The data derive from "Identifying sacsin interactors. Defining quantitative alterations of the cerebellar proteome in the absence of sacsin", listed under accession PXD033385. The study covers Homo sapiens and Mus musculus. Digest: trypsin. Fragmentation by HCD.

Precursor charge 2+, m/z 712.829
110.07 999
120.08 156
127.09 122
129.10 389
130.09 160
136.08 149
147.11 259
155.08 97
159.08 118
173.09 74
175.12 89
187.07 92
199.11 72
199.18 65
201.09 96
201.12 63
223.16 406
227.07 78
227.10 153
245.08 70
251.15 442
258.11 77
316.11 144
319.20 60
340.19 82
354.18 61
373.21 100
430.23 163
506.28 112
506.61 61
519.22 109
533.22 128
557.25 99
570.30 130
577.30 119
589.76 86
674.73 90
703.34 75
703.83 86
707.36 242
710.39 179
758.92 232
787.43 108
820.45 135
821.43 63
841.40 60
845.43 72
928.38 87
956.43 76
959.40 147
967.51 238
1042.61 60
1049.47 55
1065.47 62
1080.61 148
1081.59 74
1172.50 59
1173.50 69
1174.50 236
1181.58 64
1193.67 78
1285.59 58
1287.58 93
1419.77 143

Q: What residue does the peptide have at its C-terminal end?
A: K (lysine).

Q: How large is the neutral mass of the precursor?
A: The expression (m/z − 1.00728) × 2 evaluates to 1423.643 Da.

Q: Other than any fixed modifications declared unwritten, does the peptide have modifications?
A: Yes, namely dioxidation on W3.

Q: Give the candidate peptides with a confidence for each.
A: HLW[Dioxidation]DYTFGPEK (90%)

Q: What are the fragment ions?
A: {"y1": 147.11, "y3": 373.21, "y4": 430.23, "y5": 577.30, "y7": 841.40, "y8": 956.43, "y9": 1174.50, "y10": 1287.58, "b2": 251.15, "y1-H2O": 129.10, "y1-NH3": 130.09, "a2": 223.16, "p-H2O++": 703.83, "H immonium": 110.07, "F immonium": 120.08, "Y immonium": 136.08}

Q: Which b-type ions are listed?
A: b2.

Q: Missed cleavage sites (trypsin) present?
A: Missed cleavages: none.

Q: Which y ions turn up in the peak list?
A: y1, y3, y4, y5, y7, y8, y9 and y10.